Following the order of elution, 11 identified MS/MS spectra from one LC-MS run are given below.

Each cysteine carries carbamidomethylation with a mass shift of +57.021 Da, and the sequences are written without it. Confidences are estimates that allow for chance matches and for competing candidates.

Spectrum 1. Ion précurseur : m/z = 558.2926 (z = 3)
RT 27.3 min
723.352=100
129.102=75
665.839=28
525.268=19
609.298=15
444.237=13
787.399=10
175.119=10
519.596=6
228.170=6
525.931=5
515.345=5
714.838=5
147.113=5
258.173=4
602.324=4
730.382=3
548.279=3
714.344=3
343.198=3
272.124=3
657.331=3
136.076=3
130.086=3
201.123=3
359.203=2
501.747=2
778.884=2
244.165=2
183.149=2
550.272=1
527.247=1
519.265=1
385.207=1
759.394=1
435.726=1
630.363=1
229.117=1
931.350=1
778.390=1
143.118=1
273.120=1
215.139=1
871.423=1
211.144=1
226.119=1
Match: VKDLTNDQEDAIRR, probability 0.99
Interpreted peaks: y1 (175.119) | y4 (515.345) | y4^2 (258.173) | y5 (630.363) | y7^2 (444.237) | y8^2 (501.747) | y10^2 (609.298) | y11^2 (665.839) | y12^2 (723.352) | y13^2 (787.399) | y13^3 (525.268) | b2 (228.170) | b3 (343.198) | y7-17^2 (435.726) | y11-17^2 (657.331) | y12-18^2 (714.344) | y12-17^2 (714.838) | y13-18^2 (778.390) | y13-17^2 (778.884) | b2-17 (211.144) | DL-28 internal (201.123) | LT internal (215.139) | DL internal (229.117)

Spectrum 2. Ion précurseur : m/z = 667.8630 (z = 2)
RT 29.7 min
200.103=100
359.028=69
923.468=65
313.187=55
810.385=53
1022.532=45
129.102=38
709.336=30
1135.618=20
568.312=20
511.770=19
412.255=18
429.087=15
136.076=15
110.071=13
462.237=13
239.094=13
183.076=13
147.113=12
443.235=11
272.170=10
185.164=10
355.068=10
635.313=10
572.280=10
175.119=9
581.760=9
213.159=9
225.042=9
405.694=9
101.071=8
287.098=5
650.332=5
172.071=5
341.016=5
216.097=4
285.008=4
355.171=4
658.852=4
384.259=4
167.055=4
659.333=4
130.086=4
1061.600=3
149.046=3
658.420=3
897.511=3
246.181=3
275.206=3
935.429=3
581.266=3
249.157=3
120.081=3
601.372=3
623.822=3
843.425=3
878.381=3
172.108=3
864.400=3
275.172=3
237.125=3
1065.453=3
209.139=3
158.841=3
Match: AQIVLTHEGNPR, probability 0.99
Interpreted peaks: y1 (175.119) | y2 (272.170) | y4 (443.235) | y5 (572.280) | y6 (709.336) | y6^2 (355.171) | y7 (810.385) | y7^2 (405.694) | y8 (923.468) | y8^2 (462.237) | y9 (1022.532) | y9^2 (511.770) | y10 (1135.618) | y10^2 (568.312) | b2 (200.103) | b3 (313.187) | b4 (412.255) | b2-17 (183.076) | a2 (172.108) | a4 (384.259) | parent-18^2 (658.852) | GN internal (172.071) | IV-28 internal (185.164) | IV internal (213.159) | immonium Q (101.071) | immonium H (110.071)

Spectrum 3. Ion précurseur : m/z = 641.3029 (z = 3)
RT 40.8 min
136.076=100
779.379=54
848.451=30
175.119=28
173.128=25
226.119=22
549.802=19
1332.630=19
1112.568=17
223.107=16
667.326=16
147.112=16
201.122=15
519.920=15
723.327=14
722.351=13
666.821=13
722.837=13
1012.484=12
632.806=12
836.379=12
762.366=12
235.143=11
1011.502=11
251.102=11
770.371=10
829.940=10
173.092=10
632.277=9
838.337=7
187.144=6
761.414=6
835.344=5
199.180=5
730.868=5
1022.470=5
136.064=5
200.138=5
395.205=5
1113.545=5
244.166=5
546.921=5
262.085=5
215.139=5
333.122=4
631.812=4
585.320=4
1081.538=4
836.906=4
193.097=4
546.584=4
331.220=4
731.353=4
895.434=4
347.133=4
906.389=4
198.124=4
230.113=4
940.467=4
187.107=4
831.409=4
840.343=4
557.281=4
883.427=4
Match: YSNPQGYTYSEETVKR, probability 0.99
Interpreted peaks: y1 (175.119) | y6 (761.414) | y7 (848.451) | y8 (1011.502) | y9 (1112.568) | y11 (1332.630) | y11^2 (666.821) | y12^2 (730.868) | y13^2 (779.379) | y13^3 (519.920) | b2 (251.102) | y7-17 (831.409) | y12-17^2 (722.351) | y13-18^2 (770.371) | b3-18 (347.133) | a2 (223.107) | TV-28 internal (173.128) | PQ-28 internal (198.124) | TV internal (201.122) | PQ internal (226.119) | immonium Y (136.076) | y11^2 13C (667.326)

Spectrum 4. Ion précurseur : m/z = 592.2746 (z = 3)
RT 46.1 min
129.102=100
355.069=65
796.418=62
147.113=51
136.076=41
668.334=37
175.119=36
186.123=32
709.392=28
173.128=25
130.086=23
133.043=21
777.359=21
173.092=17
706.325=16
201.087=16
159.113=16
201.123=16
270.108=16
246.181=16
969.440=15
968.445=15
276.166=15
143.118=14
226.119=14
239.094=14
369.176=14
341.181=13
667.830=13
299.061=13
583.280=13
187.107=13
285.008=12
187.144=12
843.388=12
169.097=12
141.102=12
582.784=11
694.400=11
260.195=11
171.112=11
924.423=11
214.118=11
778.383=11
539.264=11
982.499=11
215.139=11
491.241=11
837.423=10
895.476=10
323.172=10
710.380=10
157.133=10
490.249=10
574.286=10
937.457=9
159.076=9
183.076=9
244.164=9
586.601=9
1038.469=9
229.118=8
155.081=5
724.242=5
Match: CPTQIHNFATDDEVK, probability 0.99
Interpreted peaks: y1 (147.113) | y2 (246.181) | y4 (490.249) | y6 (706.325) | y7 (777.359) | y8 (924.423) | y9 (1038.469) | b6^2 (369.176) | y1-18 (129.102) | y1-17 (130.086) | a1 (133.043) | parent-17^3 (586.601)

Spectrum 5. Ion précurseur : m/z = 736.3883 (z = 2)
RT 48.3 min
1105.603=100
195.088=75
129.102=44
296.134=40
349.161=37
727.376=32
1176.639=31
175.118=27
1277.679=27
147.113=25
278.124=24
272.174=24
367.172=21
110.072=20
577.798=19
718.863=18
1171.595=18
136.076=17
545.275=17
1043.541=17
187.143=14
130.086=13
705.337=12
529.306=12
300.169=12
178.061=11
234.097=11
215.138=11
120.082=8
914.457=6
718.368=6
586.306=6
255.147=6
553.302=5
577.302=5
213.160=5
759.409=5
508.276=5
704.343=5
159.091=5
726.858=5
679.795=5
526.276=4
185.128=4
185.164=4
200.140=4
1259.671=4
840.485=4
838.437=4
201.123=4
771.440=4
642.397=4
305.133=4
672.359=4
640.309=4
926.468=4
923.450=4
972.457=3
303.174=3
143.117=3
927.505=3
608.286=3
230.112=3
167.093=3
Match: GHTAPGLYSTLAQR, probability 0.90
Interpreted peaks: y1 (175.118) | y2 (303.174) | y7 (838.437) | y10 (1105.603) | y10^2 (553.302) | y11 (1176.639) | y12 (1277.679) | b2 (195.088) | b3 (296.134) | b4 (367.172) | y12-18 (1259.671) | b3-18 (278.124) | b4-18 (349.161) | a2 (167.093) | parent-18^2 (727.376) | LA internal (185.128) | TL-28 internal (187.143) | TL internal (215.138) | immonium H (110.072) | immonium Y (136.076)

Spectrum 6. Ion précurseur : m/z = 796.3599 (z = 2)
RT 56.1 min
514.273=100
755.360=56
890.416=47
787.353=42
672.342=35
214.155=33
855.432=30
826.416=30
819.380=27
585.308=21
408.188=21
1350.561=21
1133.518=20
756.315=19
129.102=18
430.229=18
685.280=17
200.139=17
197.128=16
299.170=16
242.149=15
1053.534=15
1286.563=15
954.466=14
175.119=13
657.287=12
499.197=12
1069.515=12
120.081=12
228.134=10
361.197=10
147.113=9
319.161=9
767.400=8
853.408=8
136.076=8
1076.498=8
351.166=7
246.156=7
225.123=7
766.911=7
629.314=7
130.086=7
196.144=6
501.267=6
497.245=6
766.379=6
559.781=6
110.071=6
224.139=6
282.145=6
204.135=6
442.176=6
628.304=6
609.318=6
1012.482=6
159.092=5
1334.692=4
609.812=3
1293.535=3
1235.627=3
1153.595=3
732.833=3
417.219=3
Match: QLGCGWAM(ox)SAPGNAR, probability 0.99
Interpreted peaks: y1 (175.119) | y2 (246.156) | y4 (417.219) | y5 (514.273) | y6 (585.308) | y7 (672.342) | y8 (819.380) | y9 (890.416) | y10 (1076.498) | y11 (1133.518) | y12 (1293.535) | y13 (1350.561) | b2 (242.149) | b3 (299.170) | y5-17 (497.245) | y9-64 (826.416) | y11-64 (1069.515) | y13-64 (1286.563) | b2-18 (224.139) | b2-17 (225.123) | b3-17 (282.145) | b4-17 (442.176) | b5-17 (499.197) | b6-17 (685.280) | b7-17 (756.315) | a2 (214.155) | parent-18^2 (787.353) | immonium W (159.092)

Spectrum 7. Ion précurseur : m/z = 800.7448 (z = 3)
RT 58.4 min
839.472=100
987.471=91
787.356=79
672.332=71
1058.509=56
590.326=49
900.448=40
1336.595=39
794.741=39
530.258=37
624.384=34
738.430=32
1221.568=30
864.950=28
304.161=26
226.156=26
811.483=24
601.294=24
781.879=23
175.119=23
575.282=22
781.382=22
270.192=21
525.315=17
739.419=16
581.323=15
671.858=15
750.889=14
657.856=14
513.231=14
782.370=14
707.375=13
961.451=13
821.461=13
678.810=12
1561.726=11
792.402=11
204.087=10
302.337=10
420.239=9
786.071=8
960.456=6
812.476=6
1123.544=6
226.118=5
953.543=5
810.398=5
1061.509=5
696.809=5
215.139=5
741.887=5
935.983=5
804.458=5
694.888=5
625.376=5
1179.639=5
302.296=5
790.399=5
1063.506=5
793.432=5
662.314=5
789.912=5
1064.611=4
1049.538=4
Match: RLPSAVNTPKDYASIDAAPEER, probability 0.99
Interpreted peaks: y1 (175.119) | y2 (304.161) | y4 (530.258) | y5 (601.294) | y6 (672.332) | y7 (787.356) | y8 (900.448) | y9 (987.471) | y10 (1058.509) | y11 (1221.568) | y12 (1336.595) | y14 (1561.726) | y14^2 (781.382) | b2 (270.192) | b5 (525.315) | b6 (624.384) | b7 (738.430) | b8 (839.472) | b8^2 (420.239) | b10 (1064.611) | b11 (1179.639) | b11^2 (590.326) | b12^2 (671.858) | b13^2 (707.375) | b14^2 (750.889) | b16^2 (864.950) | b18^2 (935.983) | y4-17 (513.231) | b8-18 (821.461) | b11-18^2 (581.323) | b14-18^2 (741.887) | parent-18^3 (794.741) | PK internal (226.156) | PKDYA internal (575.282) | PKDYAS internal (662.314) | y14^2 13C (781.879)

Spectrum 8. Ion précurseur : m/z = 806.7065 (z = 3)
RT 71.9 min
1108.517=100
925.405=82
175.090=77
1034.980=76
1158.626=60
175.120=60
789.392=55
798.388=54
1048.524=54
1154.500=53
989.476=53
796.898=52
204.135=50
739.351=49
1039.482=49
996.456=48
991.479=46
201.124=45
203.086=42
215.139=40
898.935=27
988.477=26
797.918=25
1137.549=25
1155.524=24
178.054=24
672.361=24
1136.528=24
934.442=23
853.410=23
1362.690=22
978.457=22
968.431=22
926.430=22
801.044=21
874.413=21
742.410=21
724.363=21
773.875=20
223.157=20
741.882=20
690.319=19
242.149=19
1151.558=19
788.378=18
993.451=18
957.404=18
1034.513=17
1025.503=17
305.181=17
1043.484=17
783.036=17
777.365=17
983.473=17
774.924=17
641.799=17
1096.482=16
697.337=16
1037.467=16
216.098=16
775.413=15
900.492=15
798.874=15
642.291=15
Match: AMFSWNKDGVKDADEANSFTGK, probability 0.99
Interpreted peaks: y2 (204.135) | y3 (305.181) | y7 (724.363) | y8 (853.410) | y9 (968.431) | y10 (1039.482) | y11 (1154.500) | y12^2 (641.799) | y15^2 (777.365) | y18^2 (991.479) | y19^2 (1034.980) | y20^2 (1108.517) | y20^3 (739.351) | b2 (203.086) | b9 (1037.467) | b10 (1136.528) | b12^2 (690.319) | a2 (175.090) | parent-17^3 (801.044)

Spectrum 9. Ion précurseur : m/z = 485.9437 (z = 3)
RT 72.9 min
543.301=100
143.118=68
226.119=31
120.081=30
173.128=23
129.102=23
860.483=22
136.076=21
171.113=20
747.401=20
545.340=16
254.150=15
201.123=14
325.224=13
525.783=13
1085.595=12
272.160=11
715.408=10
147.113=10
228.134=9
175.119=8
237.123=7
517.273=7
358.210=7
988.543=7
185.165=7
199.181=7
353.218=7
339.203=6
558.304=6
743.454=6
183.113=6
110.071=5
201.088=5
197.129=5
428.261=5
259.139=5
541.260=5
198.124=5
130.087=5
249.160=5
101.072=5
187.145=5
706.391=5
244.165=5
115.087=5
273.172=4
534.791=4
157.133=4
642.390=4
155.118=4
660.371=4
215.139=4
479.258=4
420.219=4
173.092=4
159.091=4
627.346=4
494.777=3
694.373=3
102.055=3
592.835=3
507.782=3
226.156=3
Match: GLTVPQISDLREK, probability 0.99
Interpreted peaks: y1 (147.113) | y4 (545.340) | y4^2 (273.172) | y5 (660.371) | y6 (747.401) | y7 (860.483) | y8 (988.543) | y8^2 (494.777) | y9 (1085.595) | y9^2 (543.301) | y10^2 (592.835) | b2 (171.113) | b3 (272.160) | y1-18 (129.102) | y1-17 (130.087) | y9-17^2 (534.791) | b3-18 (254.150) | b4-18 (353.218) | a2 (143.118) | a3 (244.165) | TV-28 internal (173.128) | TV-18 internal (183.113) | LT-28 internal (187.145) | VP internal (197.129) | PQ-28 internal (198.124) | TV internal (201.123) | LT internal (215.139) | PQ internal (226.119) | PQI internal (339.203) | PQISD internal (541.260) | immonium Q (101.072) | immonium E (102.055)

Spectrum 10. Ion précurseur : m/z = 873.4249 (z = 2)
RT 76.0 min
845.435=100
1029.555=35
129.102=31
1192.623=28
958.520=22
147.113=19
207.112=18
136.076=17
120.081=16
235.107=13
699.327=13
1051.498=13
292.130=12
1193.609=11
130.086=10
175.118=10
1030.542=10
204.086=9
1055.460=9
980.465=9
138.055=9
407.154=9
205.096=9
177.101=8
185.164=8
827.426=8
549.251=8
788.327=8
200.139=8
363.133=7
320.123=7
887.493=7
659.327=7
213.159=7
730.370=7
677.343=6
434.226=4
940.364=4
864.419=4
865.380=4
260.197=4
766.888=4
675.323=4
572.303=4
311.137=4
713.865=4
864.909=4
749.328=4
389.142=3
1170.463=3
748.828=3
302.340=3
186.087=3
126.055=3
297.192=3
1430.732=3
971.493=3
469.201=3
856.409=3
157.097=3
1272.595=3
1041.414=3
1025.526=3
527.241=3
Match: GFDSFYAIPAKDDTAK, probability 0.99
Interpreted peaks: y1 (147.113) | y4 (434.226) | y5 (549.251) | y6 (677.343) | y8 (845.435) | y9 (958.520) | y10 (1029.555) | y11 (1192.623) | y13^2 (713.865) | b2 (205.096) | b3 (320.123) | b4 (407.154) | b7 (788.327) | y1-18 (129.102) | y1-17 (130.086) | y2-18 (200.139) | y6-18 (659.327) | y7-18 (730.370) | y8-18 (827.426) | b4-18 (389.142) | b9-18 (980.465) | b10-18 (1051.498) | a2 (177.101) | a3 (292.130) | parent-18^2 (864.419) | parent-17^2 (864.909) | SF-28 internal (207.112) | SF internal (235.107) | PAK internal (297.192) | FY internal (311.137) | immonium F (120.081) | immonium Y (136.076)

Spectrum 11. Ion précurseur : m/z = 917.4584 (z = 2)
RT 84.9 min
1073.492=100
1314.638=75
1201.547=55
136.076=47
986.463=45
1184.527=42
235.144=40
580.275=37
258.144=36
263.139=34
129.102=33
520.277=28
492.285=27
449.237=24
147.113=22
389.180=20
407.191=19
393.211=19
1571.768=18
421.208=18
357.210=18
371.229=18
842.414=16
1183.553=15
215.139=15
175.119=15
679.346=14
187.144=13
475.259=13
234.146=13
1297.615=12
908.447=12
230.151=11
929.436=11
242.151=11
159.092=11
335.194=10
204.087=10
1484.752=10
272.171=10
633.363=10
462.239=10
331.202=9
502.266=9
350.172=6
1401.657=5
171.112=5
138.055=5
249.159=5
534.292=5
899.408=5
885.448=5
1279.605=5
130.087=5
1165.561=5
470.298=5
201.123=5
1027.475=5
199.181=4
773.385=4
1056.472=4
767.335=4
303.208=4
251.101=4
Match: VYSGILQSGSYVMNTSK, probability 0.99
Interpreted peaks: y1 (147.113) | y2 (234.146) | y3 (335.194) | y4 (449.237) | y5 (580.275) | y6 (679.346) | y7 (842.414) | y8 (929.436) | y9 (986.463) | y10 (1073.492) | y11 (1201.547) | y12 (1314.638) | y14 (1484.752) | y15 (1571.768) | b2 (263.139) | b3 (350.172) | b4 (407.191) | b5 (520.277) | b6 (633.363) | y1-18 (129.102) | y1-17 (130.087) | y10-17 (1056.472) | y11-18 (1183.553) | y11-17 (1184.527) | y12-17 (1297.615) | b4-18 (389.180) | b5-18 (502.266) | a2 (235.144) | a5 (492.285) | parent-18^2 (908.447) | GI internal (171.112) | LQ internal (242.151) | YS internal (251.101) | SGI internal (258.144) | SGIL internal (371.229) | YSGI internal (421.208) | immonium Y (136.076)

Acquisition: Protease for the digest: trypsin.